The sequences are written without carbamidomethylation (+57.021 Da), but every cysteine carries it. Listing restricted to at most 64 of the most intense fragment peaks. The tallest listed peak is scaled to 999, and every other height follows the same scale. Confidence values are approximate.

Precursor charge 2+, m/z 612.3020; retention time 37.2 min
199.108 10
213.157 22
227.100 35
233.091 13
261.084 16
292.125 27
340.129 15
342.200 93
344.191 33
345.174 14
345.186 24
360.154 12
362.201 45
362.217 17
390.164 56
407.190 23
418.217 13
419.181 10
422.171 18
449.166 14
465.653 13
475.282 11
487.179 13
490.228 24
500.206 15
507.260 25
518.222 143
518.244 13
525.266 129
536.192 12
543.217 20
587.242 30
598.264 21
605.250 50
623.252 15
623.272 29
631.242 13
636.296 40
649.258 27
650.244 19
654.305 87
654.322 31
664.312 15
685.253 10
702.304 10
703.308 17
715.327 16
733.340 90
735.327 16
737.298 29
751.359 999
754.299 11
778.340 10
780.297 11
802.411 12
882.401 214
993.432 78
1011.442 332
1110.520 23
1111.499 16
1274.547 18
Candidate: LVEMPEYQSK
Assignment confidence: 75%
Also possible: IVEMPEYQSK (20%)
The I/L forms fit the peaks equally well.
Precursor neutral mass: 1222.589 Da
Assigned peaks (first sequence): y3 at 362.201, y4 at 525.266, y5 at 654.305, y6 at 751.359, y7 at 882.401, y8 at 1011.442, y9 at 1110.520, b2 at 213.157, b3 at 342.200, y3-H2O at 344.191, y3-NH3 at 345.174, y4-H2O at 507.260, y5-H2O at 636.296, y6-H2O at 733.340, y8-H2O at 993.432, int(PE-CO) at 199.108, int(PE) at 227.100, int(YQ) at 292.125, int(PEY) at 390.164, int(PEYQ) at 518.222, int(PEYQS) at 605.250

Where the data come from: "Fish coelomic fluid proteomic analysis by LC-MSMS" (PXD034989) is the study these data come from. Digestion of the proteins employed trypsin. Instrument | timsTOF Pro.